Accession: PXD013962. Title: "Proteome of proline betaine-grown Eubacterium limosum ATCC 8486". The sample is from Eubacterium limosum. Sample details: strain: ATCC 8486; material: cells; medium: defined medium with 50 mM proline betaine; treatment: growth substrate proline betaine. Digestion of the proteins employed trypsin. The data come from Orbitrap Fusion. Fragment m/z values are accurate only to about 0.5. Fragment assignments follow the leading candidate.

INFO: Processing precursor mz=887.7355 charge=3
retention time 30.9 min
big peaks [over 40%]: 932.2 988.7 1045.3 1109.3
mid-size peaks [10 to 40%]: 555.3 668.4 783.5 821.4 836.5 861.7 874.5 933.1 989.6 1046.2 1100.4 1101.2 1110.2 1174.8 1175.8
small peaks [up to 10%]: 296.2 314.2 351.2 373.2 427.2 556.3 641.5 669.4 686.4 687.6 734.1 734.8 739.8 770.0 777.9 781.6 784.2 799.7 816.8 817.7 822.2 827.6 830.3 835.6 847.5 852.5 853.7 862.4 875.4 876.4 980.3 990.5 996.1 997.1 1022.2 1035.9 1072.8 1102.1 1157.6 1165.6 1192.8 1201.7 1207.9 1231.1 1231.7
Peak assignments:
- b3-H2O, 296.2
- b3, 314.2
- b4-H2O, 427.2
- b5-H2O, 555.3
- y5, 641.5
- b6-H2O, 668.4
- b6, 686.4
- y19^3, 783.5
- y13^2, 816.8
- y20^3, 821.4
- y14^2, 874.5
- y15^2, 932.2
- y16^2, 988.7
- y17^2, 1045.3
- y18-H2O^2 or y18-NH3^2, 1100.4
- y18^2, 1109.3
- y19^2, 1174.8
- b20^2, 1201.7
- y20^2, 1231.1
Plausible peptides:
1. EALMQILDDEEMTDEEKHDEIK - 99%
Modifications: none; Chemical formula: C110H177N27O45S2; Backbone bonds with an ion: 10 of 21; Source protein: DNA-directed RNA polymerase subunit beta (rpoB, A0AAC9W5P9); Neutral mass: 2660.185 Da; Order not shown by the fragments: E1-A2, E10-K17, H18-E20, I21-K22